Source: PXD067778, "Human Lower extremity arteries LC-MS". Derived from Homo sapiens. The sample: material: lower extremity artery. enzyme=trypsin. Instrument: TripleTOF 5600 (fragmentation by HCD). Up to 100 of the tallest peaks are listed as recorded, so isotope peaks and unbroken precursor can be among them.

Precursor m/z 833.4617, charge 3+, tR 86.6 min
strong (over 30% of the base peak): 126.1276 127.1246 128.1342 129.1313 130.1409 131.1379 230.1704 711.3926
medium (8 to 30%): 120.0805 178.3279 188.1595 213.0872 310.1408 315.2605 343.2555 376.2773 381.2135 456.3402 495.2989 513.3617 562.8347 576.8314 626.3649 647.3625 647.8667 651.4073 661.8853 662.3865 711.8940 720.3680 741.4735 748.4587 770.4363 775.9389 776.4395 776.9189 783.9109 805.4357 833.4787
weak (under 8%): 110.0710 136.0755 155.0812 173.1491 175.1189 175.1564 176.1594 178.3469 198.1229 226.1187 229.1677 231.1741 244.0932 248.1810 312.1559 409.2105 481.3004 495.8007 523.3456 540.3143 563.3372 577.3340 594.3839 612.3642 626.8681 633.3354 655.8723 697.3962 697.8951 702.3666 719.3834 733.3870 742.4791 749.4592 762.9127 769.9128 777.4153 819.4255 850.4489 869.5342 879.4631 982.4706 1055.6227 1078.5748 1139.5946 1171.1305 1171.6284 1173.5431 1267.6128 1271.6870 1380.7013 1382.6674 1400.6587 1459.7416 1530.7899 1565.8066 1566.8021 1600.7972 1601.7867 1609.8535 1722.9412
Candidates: {"[+229.1629]-IIGLDQVAGMSETALPGAFK[+229.1629], carrying a sodium ion in place of a proton (+21.982 Da) at an undetermined site": 0.90}
Taxon: Homo sapiens | Measured neutral mass: 2497.363 Da
Annotation: {"376.28": "y1", "523.35": "y2", "594.38": "y3", "651.41": "y4", "748.46": "y5", "1271.69": "y10", "1459.74": "y12", "1530.79": "y13", "879.46": "y15²⁺", "1078.57": "y19²⁺", "719.38": "y19³⁺", "343.26": "b1", "456.34": "b2", "513.36": "b3", "741.47": "b5", "869.53": "b6", "1566.80": "b13", "315.26": "a1", "226.12": "int PGA", "120.08": "imm(F)", "230.17": "whole tag", "126.13": "reporter ion", "127.12": "reporter ion", "128.13": "reporter ion", "129.13": "reporter ion", "130.14": "reporter ion", "131.14": "reporter ion", "231.17": "whole tag iso1", "742.48": "b5 iso1", "749.46": "y5 iso1"}